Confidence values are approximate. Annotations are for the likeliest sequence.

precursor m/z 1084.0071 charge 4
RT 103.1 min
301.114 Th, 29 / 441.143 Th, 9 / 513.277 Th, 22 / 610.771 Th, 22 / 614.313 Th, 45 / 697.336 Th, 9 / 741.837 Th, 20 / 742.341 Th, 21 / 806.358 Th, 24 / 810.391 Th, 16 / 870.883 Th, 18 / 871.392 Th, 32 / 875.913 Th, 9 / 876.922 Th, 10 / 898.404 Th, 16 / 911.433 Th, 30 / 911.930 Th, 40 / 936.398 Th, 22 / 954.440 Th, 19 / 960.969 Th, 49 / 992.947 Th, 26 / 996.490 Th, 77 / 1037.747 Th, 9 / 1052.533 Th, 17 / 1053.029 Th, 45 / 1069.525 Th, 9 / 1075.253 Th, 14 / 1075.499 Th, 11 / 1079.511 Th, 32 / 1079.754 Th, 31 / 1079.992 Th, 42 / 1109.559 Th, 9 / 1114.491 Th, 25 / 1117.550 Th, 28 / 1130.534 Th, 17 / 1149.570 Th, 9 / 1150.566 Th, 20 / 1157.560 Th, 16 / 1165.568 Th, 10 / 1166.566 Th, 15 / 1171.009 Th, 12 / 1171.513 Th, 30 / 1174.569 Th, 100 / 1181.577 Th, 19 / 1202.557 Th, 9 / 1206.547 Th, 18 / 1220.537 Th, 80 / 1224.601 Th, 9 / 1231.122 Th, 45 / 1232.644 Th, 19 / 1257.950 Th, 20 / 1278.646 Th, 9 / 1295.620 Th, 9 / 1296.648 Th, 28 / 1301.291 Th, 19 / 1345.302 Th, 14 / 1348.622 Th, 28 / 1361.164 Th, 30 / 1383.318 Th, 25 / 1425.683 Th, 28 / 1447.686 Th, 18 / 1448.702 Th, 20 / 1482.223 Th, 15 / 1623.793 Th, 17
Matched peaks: 301.114 b(3), 610.771 y(9)²⁺, 697.336 y(5), 741.837 b(13)²⁺, 742.341 b(13)²⁺+i, 806.358 b(14)²⁺, 810.391 y(13)²⁺, 870.883 b(15)²⁺, 871.392 b(15)²⁺+i, 875.913 y(14)²⁺, 911.433 y(15)²⁺, 911.930 y(15)²⁺+i, 936.398 b(16)²⁺, 954.440 y(7), 960.969 y(16)²⁺, 992.947 b(17)²⁺, 996.490 y(17)²⁺, 1053.029 y(18)²⁺, 1079.511 prec-NH3⁴⁺, 1079.754 prec-NH3⁴⁺+i, 1114.491 b(19)²⁺, 1117.550 y(19)²⁺, 1157.560 y(29)³⁺, 1165.568 y(20)-H2O²⁺, 1171.009 b(20)²⁺, 1171.513 b(20)²⁺+i, 1174.569 y(20)²⁺, 1206.547 b(21)²⁺, 1220.537 y(9), 1231.122 y(21)²⁺, 1257.950 y(32)³⁺, 1296.648 y(22)²⁺, 1348.622 y(10), 1361.164 y(23)²⁺, 1425.683 y(24)²⁺, 1447.686 y(11), 1448.702 y(11)+i, 1482.223 y(25)²⁺
Interpretation: GQDMETEAHQNKLEEMINELAVAMTAVKHEQEYMEVR isolated at M+1 (confidence 0.90)
Share of listed intensity explained: 73% | From protein: Transmembrane emp24 domain-containing protein 2 (TMED2, Q15363) | Location: 118-154 | Precursor neutral mass: 4331.999 Da (M+1 peak) | Order not shown by the fragments: G1-D3, M4-E5, T6-A8, H9-K12, T25-A26, H29-E30, Q31-E32, Y33-R37

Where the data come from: Sample from Homo sapiens. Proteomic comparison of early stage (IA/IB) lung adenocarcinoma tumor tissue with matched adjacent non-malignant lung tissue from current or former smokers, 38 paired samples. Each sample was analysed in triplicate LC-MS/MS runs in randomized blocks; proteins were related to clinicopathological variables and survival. Recorded for this sample: material: lung tissue; clinical group: lung adenocarcinoma tumor; method: nanoLC-MS/MS, Q Exactive Plus, data-dependent, label-free. Digest: trypsin. The peptide ions were fragmented by HCD.